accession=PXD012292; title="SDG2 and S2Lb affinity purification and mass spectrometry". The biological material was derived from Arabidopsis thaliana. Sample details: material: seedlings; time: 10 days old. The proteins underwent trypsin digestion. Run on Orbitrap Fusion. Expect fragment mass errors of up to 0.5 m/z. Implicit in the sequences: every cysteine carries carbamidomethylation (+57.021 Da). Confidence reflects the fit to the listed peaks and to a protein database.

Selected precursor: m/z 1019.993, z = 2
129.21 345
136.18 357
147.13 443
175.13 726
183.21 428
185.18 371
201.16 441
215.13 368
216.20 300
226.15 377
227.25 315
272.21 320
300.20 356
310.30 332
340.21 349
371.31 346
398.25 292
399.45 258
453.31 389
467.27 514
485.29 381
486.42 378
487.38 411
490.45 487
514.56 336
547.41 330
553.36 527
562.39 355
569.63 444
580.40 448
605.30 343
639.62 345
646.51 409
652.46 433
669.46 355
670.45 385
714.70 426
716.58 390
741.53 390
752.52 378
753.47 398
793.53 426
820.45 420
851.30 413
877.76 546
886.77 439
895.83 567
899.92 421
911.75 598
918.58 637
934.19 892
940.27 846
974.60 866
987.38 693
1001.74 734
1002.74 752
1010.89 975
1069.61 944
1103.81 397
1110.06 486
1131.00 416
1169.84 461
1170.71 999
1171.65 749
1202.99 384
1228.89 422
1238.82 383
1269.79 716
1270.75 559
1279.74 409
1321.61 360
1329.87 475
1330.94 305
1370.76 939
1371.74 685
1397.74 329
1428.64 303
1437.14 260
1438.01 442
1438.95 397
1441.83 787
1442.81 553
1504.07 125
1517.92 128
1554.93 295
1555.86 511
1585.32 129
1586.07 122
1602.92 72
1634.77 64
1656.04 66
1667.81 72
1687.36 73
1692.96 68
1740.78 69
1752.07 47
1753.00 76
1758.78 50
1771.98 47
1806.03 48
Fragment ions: 175.13 -> y1 +R; 547.41 -> y5; 646.51 -> y6 +V; 1069.61 -> y9 +EYM; 1170.71 -> y10 +T; 1269.79 -> y11 +V; 1370.76 -> y12 +T; 1441.83 -> y13 +A; 1554.93 -> y14 +L; 1656.04 -> y15 +T; 934.19 -> y18 2+ +PGG; 485.29 -> b6; 669.46 -> b8 +LA; 1753.00 -> y17-NH3; 467.27 -> b6-H2O; 580.40 -> b7-H2O; 752.52 -> b9-H2O; 1010.89 -> p-H2O 2+; 136.18 -> immonium Y; 1171.65 -> y10 iso1; 1270.75 -> y11 iso1; 1371.74 -> y12 iso1; 1442.81 -> y13 iso1
Best candidate: DGPGGTLATVTEYMVDGSLR
Estimated confidence: 99%
PTMs: none; Formula: C86H139N23O32S; Calculated monoisotopic mass: 2037.9677 Da; Share of listed intensity explained: 32%; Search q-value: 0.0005; Measured neutral mass: 2037.971 Da; Order taken from the database: D1-G2, P3-G5, E12-M14, D16-L19